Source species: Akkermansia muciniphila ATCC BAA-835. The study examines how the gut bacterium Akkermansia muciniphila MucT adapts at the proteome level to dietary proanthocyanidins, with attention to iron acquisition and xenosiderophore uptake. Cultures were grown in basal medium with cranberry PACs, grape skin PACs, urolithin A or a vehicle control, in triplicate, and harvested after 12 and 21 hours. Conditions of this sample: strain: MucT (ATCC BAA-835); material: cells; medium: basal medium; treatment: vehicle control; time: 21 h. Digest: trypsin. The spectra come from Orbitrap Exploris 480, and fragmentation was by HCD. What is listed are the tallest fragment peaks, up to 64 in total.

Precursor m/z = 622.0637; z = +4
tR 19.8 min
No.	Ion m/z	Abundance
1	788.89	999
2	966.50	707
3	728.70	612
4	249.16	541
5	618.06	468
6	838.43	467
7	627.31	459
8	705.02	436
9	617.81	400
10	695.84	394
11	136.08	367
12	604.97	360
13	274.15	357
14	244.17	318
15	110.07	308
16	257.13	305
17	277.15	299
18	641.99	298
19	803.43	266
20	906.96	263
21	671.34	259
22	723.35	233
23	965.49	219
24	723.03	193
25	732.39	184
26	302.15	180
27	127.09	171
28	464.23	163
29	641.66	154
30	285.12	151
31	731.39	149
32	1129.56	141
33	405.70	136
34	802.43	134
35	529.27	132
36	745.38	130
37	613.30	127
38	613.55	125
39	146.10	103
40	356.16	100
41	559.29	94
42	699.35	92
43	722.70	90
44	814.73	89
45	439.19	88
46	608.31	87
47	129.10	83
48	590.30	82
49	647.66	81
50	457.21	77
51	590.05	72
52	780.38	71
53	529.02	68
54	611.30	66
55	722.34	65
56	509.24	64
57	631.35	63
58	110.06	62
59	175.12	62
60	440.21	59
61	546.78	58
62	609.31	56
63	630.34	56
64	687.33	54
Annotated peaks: none made
Candidate: no reliable match